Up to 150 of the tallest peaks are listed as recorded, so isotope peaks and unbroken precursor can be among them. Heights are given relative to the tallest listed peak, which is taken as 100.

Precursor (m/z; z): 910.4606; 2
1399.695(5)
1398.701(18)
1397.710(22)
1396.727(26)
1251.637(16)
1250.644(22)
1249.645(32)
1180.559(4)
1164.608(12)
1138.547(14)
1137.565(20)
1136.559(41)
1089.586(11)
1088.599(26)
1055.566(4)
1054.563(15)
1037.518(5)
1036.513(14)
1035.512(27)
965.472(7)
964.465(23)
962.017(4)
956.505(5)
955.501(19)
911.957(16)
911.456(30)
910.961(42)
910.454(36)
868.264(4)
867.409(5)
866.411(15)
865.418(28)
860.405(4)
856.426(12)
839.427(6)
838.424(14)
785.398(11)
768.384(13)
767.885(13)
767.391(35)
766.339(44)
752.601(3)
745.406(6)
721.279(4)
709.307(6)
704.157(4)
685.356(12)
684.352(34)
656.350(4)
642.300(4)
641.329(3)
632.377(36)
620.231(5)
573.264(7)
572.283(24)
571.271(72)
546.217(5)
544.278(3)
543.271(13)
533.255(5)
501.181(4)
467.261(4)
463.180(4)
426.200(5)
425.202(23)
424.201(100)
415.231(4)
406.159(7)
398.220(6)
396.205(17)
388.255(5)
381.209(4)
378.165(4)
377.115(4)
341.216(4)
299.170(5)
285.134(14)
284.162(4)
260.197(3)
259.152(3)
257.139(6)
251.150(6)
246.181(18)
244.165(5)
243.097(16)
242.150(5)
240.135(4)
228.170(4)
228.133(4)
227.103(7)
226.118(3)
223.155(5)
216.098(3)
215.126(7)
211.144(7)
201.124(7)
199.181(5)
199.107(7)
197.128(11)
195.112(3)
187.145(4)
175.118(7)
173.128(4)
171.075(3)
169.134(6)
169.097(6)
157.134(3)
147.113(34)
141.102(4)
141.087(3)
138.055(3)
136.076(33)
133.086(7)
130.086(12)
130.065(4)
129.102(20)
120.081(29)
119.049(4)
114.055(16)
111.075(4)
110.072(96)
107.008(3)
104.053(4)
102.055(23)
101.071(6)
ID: [Acetyl]-MLHFLTAVVGSTC[Carbamidomethyl]DVK
Confidence in the match: 0.99
Modified residues: acetylation on the N-terminus and carbamidomethylation on C13
Theoretical neutral mass: 1818.9008 Da
Precursor error: +3.2 ppm
Intensity explained: 66%
Protein match: Ataxin-2-like protein (ATXN2L, Q8WWM7)
Position in protein: 123-138
Species: Homo sapiens
Annotated peaks: 147.113: y(1)+, 246.181: y(2)+, 709.307: y(6)+, 766.339: y(7)+, 865.418: y(8)+, 964.465: y(9)+, 1035.512: y(10)+, 1136.559: y(11)+, 1249.645: y(12)+, 1396.727: y(13)+, 767.391: y(14)++, 424.201: b(3)+, 571.271: b(4)+, 684.352: b(5)+, 785.398: b(6)+, 856.426: b(7)+, 955.501: b(8)+, 1054.563: b(9)+, 129.102: y(1)-H2O+, 130.086: y(1)-NH3+, 228.170: y(2)-H2O+, 838.424: b(7)-H2O+, 641.329: b(12)-H2O++, 259.152: a(2)+, 396.205: a(3)+, 543.271: a(4)+, 910.454: precursor++, 223.155: internal-LH-CO, 251.150: internal-LH, 257.139: internal-HF-CO, 285.134: internal-HF, 377.115: internal-TC[Carbamidomethyl]D, 398.220: internal-LHF, 104.053: imm(M), 110.072: imm(H), 120.081: imm(F), 111.075: imm(H) isotope, 425.202: b(3)+ isotope, 544.278: a(4)+ isotope, 685.356: b(5)+ isotope, 839.427: b(7)-H2O+ isotope, 910.961: precursor++ isotope, 911.456: precursor++ 2nd isotope, 911.957: precursor++ 3rd isotope, 956.505: b(8)+ isotope, 965.472: y(9)+ isotope, 1036.513: y(10)+ isotope, 1037.518: y(10)+ 2nd isotope, 1055.566: b(9)+ isotope, 1137.565: y(11)+ isotope, 1250.644: y(12)+ isotope, 1251.637: y(12)+ 2nd isotope

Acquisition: Biological source: Homo sapiens. Sample details: material: cell line; strain: A2780. The protease here was trypsin. Which fragmentation method? HCD.